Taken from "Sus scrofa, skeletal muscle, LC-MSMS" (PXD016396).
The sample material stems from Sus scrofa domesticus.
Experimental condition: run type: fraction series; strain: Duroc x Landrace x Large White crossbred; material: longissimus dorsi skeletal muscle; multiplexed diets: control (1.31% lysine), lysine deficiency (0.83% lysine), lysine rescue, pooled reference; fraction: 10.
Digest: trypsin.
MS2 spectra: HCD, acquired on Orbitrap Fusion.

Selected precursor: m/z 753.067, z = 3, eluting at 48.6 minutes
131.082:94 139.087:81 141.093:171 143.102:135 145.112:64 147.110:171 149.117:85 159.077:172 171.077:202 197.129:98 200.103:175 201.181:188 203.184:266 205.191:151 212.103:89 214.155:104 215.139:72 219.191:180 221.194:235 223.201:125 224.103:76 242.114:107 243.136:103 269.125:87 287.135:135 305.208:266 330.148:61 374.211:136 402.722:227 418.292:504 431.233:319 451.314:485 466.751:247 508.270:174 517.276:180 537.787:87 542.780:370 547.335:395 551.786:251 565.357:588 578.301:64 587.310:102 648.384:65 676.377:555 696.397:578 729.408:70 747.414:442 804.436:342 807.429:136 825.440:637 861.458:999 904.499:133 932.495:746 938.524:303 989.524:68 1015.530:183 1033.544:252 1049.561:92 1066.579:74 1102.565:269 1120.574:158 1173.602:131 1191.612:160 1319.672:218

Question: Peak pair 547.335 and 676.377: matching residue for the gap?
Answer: Subtraction gives 129.042, which matches the residue mass of glutamate (E) (129.043).

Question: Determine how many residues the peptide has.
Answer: 16 residues long.

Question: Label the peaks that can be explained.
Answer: 451.314 is y1 +K(+304.21) | 565.357 is y2 +N | 696.397 is y3 +M | 825.440 is y4 +E | 938.524 is y5 +I | 1066.579 is y6 +Q | 418.292 is b1 +(+304.21)-L | 547.335 is b2 +E | 676.377 is b3 +E | 747.414 is b4 +A | 804.436 is b5 +G | 861.458 is b6 +G | 932.495 is b7 +A | 1033.544 is b8 +T | 1120.574 is b9 +S | 1191.612 is b10 +A | 1319.672 is b11 +Q | 807.429 is y4-H2O | 1049.561 is y6-NH3 | 729.408 is b4-H2O | 1015.530 is b8-H2O | 1102.565 is b9-H2O | 1173.602 is b10-H2O | 648.384 is a3 | 904.499 is a7 | 131.082 is SA-CO internal | 159.077 is SA internal | 200.103 is AQ internal | 269.125 is SAQ-H2O internal | 287.135 is SAQ internal

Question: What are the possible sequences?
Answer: (+304.21)-LEEAGGATSAQIEMNK(+304.21)
How sure: confident, 99%

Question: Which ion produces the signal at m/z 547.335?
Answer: The signal at m/z 547.335 corresponds to b2, namely the first 2 residues (LE), charge 1+.

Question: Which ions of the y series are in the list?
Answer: y1, y2, y3, y4, y5 and y6.